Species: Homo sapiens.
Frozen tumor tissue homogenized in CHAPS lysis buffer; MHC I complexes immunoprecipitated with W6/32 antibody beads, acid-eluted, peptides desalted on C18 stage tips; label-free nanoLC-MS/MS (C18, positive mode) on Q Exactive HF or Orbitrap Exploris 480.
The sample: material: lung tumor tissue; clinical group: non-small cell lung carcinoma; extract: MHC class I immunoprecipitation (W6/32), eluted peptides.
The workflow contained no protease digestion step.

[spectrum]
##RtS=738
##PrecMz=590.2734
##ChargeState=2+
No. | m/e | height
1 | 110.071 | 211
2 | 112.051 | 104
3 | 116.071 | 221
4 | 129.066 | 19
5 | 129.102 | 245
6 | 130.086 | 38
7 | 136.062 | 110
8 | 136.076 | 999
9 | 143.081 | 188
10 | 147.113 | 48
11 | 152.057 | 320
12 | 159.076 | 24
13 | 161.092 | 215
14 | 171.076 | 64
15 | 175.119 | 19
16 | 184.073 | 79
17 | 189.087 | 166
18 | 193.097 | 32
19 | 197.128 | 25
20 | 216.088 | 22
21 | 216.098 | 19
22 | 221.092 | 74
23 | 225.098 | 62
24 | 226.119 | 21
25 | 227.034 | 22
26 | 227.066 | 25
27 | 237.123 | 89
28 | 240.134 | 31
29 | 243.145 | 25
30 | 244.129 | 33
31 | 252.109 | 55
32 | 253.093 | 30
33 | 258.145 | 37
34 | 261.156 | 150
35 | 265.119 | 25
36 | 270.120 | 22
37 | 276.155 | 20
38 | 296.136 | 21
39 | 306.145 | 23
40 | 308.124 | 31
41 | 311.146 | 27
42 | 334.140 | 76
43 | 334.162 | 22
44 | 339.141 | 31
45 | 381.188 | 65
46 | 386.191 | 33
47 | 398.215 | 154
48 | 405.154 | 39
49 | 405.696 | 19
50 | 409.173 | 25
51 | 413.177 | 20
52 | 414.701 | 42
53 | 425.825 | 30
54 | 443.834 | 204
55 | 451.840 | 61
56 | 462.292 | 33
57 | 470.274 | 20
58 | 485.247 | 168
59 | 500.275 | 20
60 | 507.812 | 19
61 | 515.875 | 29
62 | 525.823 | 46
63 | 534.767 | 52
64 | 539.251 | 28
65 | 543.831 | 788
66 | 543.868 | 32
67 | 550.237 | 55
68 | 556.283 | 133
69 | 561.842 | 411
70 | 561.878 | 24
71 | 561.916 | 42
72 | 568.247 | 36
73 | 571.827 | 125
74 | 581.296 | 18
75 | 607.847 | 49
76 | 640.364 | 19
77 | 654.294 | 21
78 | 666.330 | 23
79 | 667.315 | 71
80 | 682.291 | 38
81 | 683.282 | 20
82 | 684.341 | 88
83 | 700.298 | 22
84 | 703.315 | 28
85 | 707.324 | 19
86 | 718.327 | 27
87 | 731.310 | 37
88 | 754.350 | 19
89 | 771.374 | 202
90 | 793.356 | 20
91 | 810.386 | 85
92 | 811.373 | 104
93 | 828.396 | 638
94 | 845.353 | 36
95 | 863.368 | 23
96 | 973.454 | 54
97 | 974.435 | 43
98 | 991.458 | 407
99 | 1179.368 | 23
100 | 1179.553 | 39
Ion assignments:
  147.113 y1
  261.156 y2
  398.215 y3
  485.247 y4
  556.283 y5
  684.341 y6
  771.374 y7
  386.191 y7(2+)
  828.396 y8
  414.701 y8(2+)
  991.458 y9
  189.087 b2
  409.173 b4
  129.102 y1-H2O
  130.086 y1-NH3
  243.145 y2-H2O
  244.129 y2-NH3
  381.188 y3-NH3
  539.251 y5-NH3
  666.330 y6-H2O
  667.315 y6-NH3
  334.162 y6-NH3(2+)
  754.350 y7-NH3
  810.386 y8-H2O
  811.373 y8-NH3
  405.696 y8-H2O(2+)
  973.454 y9-H2O
  974.435 y9-NH3
  171.076 b2-H2O
  334.140 b3-H2O
  161.092 a2
  159.076 internal AS
  193.097 internal YG-CO
  216.098 internal SQ
  221.092 internal YG
  225.098 internal SH
  237.123 internal TY-CO
  252.109 internal HN
  265.119 internal TY
  296.136 internal ASH
  308.124 internal YGS
  339.141 internal SHN
  110.071 immonium H
  136.076 immonium Y
Assignment: STYGSQASHNK
How sure: near certain
Molecular formula: C48H74N16O19
Calculated monoisotopic mass: 1178.5316 Da
Bond coverage: 9 of 10
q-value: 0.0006
Source protein: Forkhead box protein O1 (FOXO1, Q12778)
Order taken from the database: S1-T2